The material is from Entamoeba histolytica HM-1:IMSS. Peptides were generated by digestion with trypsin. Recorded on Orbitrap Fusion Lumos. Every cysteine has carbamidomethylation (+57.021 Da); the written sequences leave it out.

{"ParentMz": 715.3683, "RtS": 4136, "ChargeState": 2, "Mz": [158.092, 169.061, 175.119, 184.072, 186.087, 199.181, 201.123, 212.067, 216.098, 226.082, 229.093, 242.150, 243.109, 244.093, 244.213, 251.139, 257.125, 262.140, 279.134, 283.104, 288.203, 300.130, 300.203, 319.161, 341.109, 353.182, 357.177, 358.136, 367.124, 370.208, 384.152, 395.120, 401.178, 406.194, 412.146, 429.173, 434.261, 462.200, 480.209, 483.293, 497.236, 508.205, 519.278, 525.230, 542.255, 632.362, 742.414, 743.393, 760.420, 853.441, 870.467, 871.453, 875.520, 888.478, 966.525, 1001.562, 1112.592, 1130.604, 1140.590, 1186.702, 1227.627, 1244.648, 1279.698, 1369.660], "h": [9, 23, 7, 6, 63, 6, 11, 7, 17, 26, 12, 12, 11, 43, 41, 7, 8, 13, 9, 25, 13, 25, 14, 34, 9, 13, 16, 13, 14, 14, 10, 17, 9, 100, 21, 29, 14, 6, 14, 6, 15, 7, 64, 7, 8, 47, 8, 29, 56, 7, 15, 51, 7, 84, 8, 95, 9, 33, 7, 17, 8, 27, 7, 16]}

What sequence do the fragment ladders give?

The uncharged mass of the precursor at m/z 715.3683 (2+) is 1428.722 Da.

Starting from water plus a proton (19.018), the y series reads from the C-terminus:
y2 262.140: +243.122 = a gap that could be D + K, or R + S
y3 319.161: +57.021 = G
y4 406.194: +87.033 = S
y5 519.278: +113.084 = L/I
y6 632.362: +113.084 = L/I
y7 760.420: +128.058 = Q
y8 888.478: +128.058 = Q
y9 1001.562: +113.084 = L/I
y10 1130.604: +129.042 = E
y11 1244.648: +114.044 = N
Mass difference, last y ion to MH+: 185.08 = a gap that could be A + N, or G + Q

b series, reading in from the N-terminus, initial value a proton (1.007):
b2 186.087: +185.080 = a gap that could be A + N, or G + Q
b3 300.130: +114.043 = N
b4 429.173: +129.043 = E
b5 542.255: +113.082 = L/I

Result: <gap 185.080>NELQQLLSG<gap 243.122>, incomplete where a mass is shown. L is written for L/I.

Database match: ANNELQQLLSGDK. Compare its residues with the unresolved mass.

185.080 = AN (calculated 185.080)
243.122 = DK (calculated 243.122)
Whole peptide: calculated 1428.721 Da, measured 1428.722.

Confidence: near certain
Matched peaks: 262.14: y2, 319.16: y3, 406.19: y4, 519.28: y5, 632.36: y6, 760.42: y7, 888.48: y8, 1001.56: y9, 1130.60: y10, 1244.65: y11, 186.09: b2, 300.13: b3, 429.17: b4, 542.26: b5, 742.41: y7-18, 743.39: y7-17, 870.47: y8-18, 871.45: y8-17, 1112.59: y10-18, 1227.63: y11-17, 169.06: b2-17, 283.10: b3-17, 412.15: b4-17, 525.23: b5-17, 158.09: a2, 401.18: a4, 201.12: internal LS, 216.10: internal NE-28, 226.08: internal NE-18, 229.09: internal NN, 242.15: internal LQ, 244.09: internal NE, 257.13: internal QQ, 357.18: internal NEL, 358.14: internal NNE, 370.21: internal LQQ, 483.29: internal LQQL